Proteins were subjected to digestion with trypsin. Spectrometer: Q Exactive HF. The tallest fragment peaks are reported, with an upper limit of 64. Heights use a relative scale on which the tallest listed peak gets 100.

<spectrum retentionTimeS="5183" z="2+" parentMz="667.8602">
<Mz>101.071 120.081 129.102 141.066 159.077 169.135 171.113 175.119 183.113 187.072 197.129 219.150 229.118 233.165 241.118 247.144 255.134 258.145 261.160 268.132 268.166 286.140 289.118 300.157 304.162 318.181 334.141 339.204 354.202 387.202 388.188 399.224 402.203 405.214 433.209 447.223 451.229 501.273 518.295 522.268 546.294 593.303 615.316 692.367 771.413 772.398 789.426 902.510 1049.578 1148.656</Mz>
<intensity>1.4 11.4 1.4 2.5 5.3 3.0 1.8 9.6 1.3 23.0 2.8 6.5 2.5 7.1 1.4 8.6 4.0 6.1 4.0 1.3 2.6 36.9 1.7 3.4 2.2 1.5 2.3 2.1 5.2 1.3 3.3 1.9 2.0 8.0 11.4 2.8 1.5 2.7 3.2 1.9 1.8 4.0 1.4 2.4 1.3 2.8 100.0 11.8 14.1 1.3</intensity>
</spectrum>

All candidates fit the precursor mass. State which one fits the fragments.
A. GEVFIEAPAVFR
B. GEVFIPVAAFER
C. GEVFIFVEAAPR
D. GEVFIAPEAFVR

GEVFIPVAAFER, labeled B. Counting the matched b and y ions gives 9 for A, 14 for B, 9 for C and 9 for D.

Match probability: 0.99
Fragment ions: y7 at 789.43 | b3 at 286.14 | b2 at 187.07 | y9 at 1049.58 | y8 at 902.51 | b4 at 433.21 | imm. F at 120.08 | y1 at 175.12 | int VF at 247.14 | a4 at 405.21 | int FI-CO at 233.17 | int VF-CO at 219.15 | a3 at 258.15 | a2 at 159.08 | y5 at 593.30 | int FI at 261.16 | a5 at 518.30 | int PV-CO at 169.14 | int PV at 197.13 | y7-NH3 at 772.40 | int PVA at 268.17 | int EV at 229.12 | y6 at 692.37 | y2 at 304.16 | int PVAA at 339.20 | y4 at 522.27 | int VA at 171.11 | b5 at 546.29 | y3 at 451.23 | int PVAAFE at 615.32 | y10 at 1148.66 | y7-H2O at 771.41 | b3-H2O at 268.13